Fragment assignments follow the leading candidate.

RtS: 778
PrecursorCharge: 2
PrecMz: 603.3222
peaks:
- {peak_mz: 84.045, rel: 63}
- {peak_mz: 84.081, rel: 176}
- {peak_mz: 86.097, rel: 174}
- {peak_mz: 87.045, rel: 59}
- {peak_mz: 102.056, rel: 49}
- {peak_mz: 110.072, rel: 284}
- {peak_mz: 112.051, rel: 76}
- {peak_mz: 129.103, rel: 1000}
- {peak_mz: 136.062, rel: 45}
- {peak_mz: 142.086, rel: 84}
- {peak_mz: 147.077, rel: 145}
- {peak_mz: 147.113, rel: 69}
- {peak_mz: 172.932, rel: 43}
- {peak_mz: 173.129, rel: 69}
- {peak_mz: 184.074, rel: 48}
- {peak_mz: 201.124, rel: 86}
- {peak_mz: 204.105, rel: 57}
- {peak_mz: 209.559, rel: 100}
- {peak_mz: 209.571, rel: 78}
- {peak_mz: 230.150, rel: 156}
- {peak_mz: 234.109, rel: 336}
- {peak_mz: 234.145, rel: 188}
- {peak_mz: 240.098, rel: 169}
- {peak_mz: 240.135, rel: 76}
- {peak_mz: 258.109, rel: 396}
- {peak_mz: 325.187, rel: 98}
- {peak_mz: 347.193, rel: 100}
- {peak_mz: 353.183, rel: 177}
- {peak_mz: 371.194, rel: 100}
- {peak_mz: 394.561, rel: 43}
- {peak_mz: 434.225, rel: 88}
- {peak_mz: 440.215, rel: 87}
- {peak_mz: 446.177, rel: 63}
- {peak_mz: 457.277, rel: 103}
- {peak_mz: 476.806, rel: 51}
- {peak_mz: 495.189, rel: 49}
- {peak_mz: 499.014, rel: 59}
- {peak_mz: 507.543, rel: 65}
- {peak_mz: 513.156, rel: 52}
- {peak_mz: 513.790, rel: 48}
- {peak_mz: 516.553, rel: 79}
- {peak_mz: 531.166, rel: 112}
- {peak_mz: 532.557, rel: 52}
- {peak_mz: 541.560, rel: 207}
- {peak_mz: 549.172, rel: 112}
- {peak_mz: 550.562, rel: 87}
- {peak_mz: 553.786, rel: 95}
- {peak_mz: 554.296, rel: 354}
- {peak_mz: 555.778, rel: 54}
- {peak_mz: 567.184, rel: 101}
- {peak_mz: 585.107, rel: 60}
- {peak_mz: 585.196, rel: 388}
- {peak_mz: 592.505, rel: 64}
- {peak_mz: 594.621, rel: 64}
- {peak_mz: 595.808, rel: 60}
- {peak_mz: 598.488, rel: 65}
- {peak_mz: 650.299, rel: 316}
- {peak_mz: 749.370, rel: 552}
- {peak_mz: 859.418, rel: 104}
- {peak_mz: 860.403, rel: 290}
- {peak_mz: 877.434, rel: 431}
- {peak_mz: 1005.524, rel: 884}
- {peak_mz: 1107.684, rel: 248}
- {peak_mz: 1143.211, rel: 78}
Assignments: y1 (147.113) | y2 (234.145) | y4 (434.225) | y6 (650.299) | y7 (749.370) | y8 (877.434) | y9 (1005.524) | y10++ (553.786) | b2 (201.124) | b4 (457.277) | y1-H2O (129.103) | y8-H2O (859.418) | y8-NH3 (860.403) | a2 (173.129) | Imm-E-H2O (84.045) | Imm-K-NH3 (84.081) | Imm-E (102.056)
Putative IDs:
1. VTKQVTDAESK, probability 99%
Mods: none; Calculated mass: 1204.6299 Da; Mass error: -0.1 ppm; Share of listed intensity explained: 45%; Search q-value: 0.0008; From protein: Zinc finger C3H1 domain-containing protein (ZFC3H1, O60293); Location: 822-832

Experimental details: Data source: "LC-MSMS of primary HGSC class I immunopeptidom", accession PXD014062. Sample origin: Homo sapiens. Recorded for this sample: material: ovarian tumor tissue; clinical group: high-grade serous ovarian carcinoma; extract: MHC class I immunoprecipitated peptides (W6/32). The experiment did not involve protease digestion of the sample. The mass spectrometer was Q Exactive HF.